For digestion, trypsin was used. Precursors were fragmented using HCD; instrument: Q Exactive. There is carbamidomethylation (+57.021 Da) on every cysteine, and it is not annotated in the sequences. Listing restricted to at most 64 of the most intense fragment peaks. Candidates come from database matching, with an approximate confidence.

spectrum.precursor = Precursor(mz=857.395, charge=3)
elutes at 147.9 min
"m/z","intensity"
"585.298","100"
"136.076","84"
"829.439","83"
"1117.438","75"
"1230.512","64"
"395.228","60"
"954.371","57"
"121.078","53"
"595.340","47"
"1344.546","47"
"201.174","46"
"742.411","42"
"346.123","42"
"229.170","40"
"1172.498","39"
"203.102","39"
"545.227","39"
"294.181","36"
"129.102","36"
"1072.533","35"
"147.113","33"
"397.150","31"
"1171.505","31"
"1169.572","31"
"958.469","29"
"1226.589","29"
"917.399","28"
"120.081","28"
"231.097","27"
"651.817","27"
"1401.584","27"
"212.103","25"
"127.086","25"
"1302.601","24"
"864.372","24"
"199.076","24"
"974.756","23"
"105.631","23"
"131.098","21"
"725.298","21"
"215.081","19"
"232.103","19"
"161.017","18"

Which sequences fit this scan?
1. TEDINHEDYLNGPNESFSITFK, 0.99

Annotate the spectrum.
y1: 147.113
y2: 294.181
y3: 395.228
y5: 595.340
y6: 742.411
y7: 829.439
y8: 958.469
y9: 1072.533
y10: 1169.572
y10²⁺: 585.298
y11: 1226.589
b2: 231.097
b3: 346.123
b8: 954.371
b9: 1117.438
b10: 1230.512
b11: 1344.546
b12: 1401.584
y1-H2O: 129.102
a2: 203.102
internal-PN: 212.103
imm F: 120.081
imm Y: 136.076